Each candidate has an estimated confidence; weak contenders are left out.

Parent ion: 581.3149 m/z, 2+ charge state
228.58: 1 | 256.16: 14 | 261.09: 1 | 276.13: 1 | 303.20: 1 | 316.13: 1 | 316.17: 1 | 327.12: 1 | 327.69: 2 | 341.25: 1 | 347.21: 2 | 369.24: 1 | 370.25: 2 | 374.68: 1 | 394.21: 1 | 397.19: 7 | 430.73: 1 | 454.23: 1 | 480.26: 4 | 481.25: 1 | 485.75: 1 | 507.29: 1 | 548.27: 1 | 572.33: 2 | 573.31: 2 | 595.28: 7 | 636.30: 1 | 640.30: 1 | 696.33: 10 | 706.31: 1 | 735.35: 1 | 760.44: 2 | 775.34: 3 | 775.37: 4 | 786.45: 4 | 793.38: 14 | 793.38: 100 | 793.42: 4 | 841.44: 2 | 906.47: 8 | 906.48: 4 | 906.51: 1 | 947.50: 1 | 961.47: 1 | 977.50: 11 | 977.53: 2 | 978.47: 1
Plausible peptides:
1. ALALPTDFSAR [0.99]
Modifications: none
Molecular formula: C52H84N14O16
Calculated monoisotopic mass: 1160.6190 Da
Error: -3.2 ppm
Matched intensity: 69%
Organism: Caulobacter vibrioides
Precursor neutral mass: 1160.615 Da
Peptide ends: one end was not made by the enzyme
Residues the ladder does not order: A1-L2, F8-R11
Assignments:
- 256.16: b3
- 397.19: y7^2
- 480.26: y4
- 595.28: y5
- 696.33: y6
- 775.37: y7-H2O
- 793.38: y7
- 906.47: y8
- 977.50: y9

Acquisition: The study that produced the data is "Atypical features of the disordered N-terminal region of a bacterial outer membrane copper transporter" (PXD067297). Sample species: Caulobacter vibrioides NA1000. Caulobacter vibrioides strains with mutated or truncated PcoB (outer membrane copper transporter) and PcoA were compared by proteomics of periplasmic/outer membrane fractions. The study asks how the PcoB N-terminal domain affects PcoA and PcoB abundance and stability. Conditions of this sample: strain: NA1000; medium: PYE. Proteolysis: trypsin. Acquisition was done on timsTOF Pro.